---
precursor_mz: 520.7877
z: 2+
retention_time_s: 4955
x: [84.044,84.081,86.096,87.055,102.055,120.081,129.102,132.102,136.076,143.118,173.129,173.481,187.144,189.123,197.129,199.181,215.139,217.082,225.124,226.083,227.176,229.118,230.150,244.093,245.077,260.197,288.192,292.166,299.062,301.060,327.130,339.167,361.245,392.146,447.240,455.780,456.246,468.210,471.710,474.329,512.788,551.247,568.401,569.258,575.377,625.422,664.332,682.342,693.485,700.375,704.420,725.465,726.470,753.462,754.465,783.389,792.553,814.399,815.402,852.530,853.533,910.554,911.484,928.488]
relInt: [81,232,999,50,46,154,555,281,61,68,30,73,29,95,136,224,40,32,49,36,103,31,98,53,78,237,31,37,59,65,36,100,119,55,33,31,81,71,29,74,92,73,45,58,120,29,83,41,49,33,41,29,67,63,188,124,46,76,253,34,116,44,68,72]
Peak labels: 86.096 (imm(L/I)) | 132.102 (y1) | 260.197 (y2) | 84.081 (imm(K-NH3)) | 199.181 (a2) | 120.081 (imm(F)) | 227.176 (b2) | 84.044 (imm(E-H2O)) | 814.399 (y6) | 136.076 (imm(Y)) | 392.146 (int. DEF) | 102.055 (imm(E)) | 682.342 (y5-NH3)
Possible peptides:
- LLDEFYKL	0.70
Precursor neutral mass: 1039.561 Da

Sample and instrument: Taxonomy: Homo sapiens. Conditions of this sample: run type: fraction series; strain: SK-N-MC expressing HLA-A*02:01; material: cells; health: Ewing sarcoma; treatment: interferon gamma; dose: 100 IU/mL; time: 24 h; extract: HLA class I peptides (bb7.2 immunoprecipitation); fraction: 9. No protease was used to prepare these peptides. Instrument: Orbitrap Fusion (fragmentation by HCD).